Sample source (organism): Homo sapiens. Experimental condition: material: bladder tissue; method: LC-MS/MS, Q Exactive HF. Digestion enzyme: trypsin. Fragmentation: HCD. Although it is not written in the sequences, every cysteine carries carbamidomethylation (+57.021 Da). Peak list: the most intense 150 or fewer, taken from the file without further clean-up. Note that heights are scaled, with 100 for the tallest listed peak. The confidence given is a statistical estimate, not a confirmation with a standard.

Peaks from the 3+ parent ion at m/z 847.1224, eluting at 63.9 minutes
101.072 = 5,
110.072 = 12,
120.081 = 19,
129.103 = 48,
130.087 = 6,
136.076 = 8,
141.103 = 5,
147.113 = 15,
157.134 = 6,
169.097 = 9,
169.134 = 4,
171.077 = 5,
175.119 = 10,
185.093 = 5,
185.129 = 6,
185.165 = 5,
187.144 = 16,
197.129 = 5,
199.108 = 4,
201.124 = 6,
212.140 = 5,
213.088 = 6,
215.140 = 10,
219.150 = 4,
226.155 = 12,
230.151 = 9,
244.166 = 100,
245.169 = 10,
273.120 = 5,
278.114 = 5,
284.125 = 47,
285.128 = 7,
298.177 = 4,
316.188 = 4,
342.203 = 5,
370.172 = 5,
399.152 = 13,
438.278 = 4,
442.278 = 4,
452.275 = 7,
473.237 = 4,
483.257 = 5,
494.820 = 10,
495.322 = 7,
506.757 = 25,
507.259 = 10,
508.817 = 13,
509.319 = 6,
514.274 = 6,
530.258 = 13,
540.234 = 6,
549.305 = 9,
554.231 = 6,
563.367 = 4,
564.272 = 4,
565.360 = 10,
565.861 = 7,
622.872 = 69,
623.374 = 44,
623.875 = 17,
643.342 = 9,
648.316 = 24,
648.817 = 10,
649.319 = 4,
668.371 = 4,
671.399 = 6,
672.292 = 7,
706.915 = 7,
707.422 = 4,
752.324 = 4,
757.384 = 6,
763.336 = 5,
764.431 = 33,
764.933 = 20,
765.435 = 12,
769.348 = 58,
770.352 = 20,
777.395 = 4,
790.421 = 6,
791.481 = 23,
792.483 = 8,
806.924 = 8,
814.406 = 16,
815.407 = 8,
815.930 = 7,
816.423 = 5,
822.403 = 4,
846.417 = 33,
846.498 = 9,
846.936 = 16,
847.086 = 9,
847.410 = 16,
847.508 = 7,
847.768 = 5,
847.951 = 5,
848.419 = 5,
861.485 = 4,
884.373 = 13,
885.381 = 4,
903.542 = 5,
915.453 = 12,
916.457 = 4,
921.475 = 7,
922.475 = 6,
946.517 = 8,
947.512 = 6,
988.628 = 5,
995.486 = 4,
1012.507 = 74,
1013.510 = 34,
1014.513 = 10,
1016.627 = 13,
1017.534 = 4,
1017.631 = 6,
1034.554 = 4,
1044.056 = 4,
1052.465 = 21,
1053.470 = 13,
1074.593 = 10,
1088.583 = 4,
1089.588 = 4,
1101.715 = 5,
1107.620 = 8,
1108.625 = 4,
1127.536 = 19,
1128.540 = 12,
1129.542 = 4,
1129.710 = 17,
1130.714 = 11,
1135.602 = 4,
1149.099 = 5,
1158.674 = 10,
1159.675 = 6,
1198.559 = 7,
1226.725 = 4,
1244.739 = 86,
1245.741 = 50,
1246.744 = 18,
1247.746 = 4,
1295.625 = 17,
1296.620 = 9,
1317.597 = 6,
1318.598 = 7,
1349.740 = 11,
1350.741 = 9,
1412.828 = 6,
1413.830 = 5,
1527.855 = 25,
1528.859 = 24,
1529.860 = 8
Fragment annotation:
ion	m/z
y1 +K	147.113
y2 +P	244.166
y5 +GGD	473.237
y6 +G	530.258
y7 +L	643.342
y8 +N	757.384
y9 +G	814.406
y10 +T	915.453
y11 +P	1012.507
y11^2	506.757
y12 +D	1127.536
y12^2	564.272
y14 +PA	1295.625
y14^2	648.316
b8	903.542
b8^2	452.275
b9 +I	1016.627
b9^2	508.817
b10 +L	1129.710
b10^2	565.360
b11 +D	1244.739
b11^2	622.872
b12^2 +P	671.399
b13 +A	1412.828
b13^2	706.915
b14 +D	1527.855
b14^2	764.431
y1-H2O	129.103
y1-NH3	130.087
y2-H2O	226.155
y11-NH3	995.486
y21-H2O^2	1034.554
b11-H2O	1226.725
a2	197.129
a3	298.177
a9	988.628
a10	1101.715
int. PA-CO	141.103
int. PA	169.097
int. DP-CO	185.093
int. LT-CO	187.144
int. PT	199.108
int. TK-H2O	212.140
int. DP	213.088
int. LT	215.140
int. TK	230.151
int. TGN	273.120
int. DPA	284.125
int. ILD	342.203
int. PTGN	370.172
int. DPAD	399.152
int. PTGNL	483.257
int. PRPVI	563.367
imm. Q	101.072
y2 iso1	245.169
int. DPA iso1	285.128
y11^2 iso1	507.259
b9^2 iso1	509.319
b10^2 iso1	565.861
b11^2 iso1	623.374
b11^2 iso2	623.875
y14^2 iso1	648.817
y14^2 iso2	649.319
b13^2 iso1	707.422
b14^2 iso1	764.933
b14^2 iso2	765.435
y9 iso1	815.407
y10 iso1	916.457
y11 iso1	1013.510
y11 iso2	1014.513
b9 iso1	1017.631
y12 iso1	1128.540
y12 iso2	1129.542
b10 iso1	1130.714
b11 iso1	1245.741
b11 iso2	1246.744
b11 iso3	1247.746
y14 iso1	1296.620
b13 iso1	1413.830
b14 iso1	1528.859
b14 iso2	1529.860
Likeliest peptide: (-17.03)-QLTKPRPVILDPADPTGNLGGGDPK (confidence 99%)
Modifications: cyclisation to pyroglutamate on the N-terminus
Elemental formula: C112H183N31O36
Theoretical neutral mass: 2538.3442 Da
Share of listed intensity explained: 68%
Cleavages seen: 15 of 24
Protein match: 2'-5'-oligoadenylate synthase 1 (OAS1, P00973)
Residues: 290-314
Taxon: Homo sapiens
Measured neutral mass: 2538.345 Da
Stretches of unproven order: Q1-V8, G21-D23